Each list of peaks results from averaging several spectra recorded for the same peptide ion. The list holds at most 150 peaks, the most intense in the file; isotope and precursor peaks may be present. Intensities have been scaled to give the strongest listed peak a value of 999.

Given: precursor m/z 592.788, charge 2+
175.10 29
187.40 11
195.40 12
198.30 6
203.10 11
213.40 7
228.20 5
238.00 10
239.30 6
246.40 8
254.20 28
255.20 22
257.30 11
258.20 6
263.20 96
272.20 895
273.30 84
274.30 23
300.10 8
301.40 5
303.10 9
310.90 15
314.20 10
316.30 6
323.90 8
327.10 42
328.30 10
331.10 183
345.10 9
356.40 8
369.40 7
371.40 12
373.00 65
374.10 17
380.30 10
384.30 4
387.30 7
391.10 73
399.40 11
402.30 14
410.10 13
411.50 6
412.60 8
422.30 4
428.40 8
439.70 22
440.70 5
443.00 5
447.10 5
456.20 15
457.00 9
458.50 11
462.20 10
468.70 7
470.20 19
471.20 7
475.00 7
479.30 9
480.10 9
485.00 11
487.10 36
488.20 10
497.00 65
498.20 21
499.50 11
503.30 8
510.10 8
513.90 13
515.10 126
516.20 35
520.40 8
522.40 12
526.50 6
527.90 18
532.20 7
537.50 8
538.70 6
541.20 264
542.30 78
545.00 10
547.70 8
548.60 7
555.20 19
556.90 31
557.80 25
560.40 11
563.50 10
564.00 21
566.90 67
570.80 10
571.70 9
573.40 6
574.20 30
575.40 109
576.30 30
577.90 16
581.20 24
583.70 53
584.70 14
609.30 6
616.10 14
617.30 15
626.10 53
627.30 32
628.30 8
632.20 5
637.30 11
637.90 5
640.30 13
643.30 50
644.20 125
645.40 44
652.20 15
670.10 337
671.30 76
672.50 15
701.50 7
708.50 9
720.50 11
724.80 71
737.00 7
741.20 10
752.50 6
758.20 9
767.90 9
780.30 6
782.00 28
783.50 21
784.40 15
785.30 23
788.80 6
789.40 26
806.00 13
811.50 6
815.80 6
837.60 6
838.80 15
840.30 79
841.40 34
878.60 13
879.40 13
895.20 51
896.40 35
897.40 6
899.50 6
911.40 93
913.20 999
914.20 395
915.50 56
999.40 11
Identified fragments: 175.10 (y1), 272.20 (y2), 327.10 (b3-H2O), 515.10 (b5), 516.20 (b5 13C), 541.20 (y5), 542.30 (y5 13C), 583.70 (precursor-H2O 2+), 626.10 (b6-H2O), 644.20 (b6), 670.10 (y6), 840.30 (y8), 841.40 (y8 13C), 895.20 (b9-H2O), 911.40 (y9), 913.20 (b9), 914.20 (b9 13C)
Shortlist: {"WSAGIEPGDPR": "near certain, 99%"}
Share of listed intensity explained: 60% | Source protein: Isocitrate lyase (aceA, P0A9G6) | Residues the ladder does not order: W1-S2, G4-I5, P7-D9

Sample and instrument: The sample derives from Escherichia coli. Fragmentation type: CID. Fragments were measured at unit resolution, so match them within 0.5 m/z.